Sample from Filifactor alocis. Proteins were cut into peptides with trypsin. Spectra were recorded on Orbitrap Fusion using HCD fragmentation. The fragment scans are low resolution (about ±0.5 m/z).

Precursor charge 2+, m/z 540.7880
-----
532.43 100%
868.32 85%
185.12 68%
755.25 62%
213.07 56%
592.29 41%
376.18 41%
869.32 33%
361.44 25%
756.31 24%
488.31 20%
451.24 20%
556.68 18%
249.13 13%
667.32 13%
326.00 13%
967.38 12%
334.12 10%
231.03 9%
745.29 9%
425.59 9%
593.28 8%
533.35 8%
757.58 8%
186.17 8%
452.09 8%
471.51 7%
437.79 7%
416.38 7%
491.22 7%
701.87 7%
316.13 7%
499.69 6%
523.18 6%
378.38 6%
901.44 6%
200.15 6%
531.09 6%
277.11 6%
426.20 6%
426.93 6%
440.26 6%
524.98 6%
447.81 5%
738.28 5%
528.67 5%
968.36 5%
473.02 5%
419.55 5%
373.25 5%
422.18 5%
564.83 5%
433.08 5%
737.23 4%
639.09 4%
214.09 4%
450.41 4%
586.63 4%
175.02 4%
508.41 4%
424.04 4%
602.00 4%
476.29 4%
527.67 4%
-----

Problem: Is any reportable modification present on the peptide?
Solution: None to report.

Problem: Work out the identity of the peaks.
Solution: y_1 +R (175.02), y_4 +GGS (376.18), y_5 +D (491.22), y_6 +T (592.29), y_7 +Y (755.25), y_8 +I (868.32), y_9 +V (967.38), b_2 +IV (213.07), y_7-H2O (737.23), y_7-NH3 (738.28), y_8-H2O++ (425.59), a_2 (185.12), y_6 iso1 (593.28), y_7 iso1 (756.31), y_8 iso1 (869.32), y_9 iso1 (968.36)

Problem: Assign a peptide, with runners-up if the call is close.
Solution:
#1 IVIYTDGGSR, probability 99%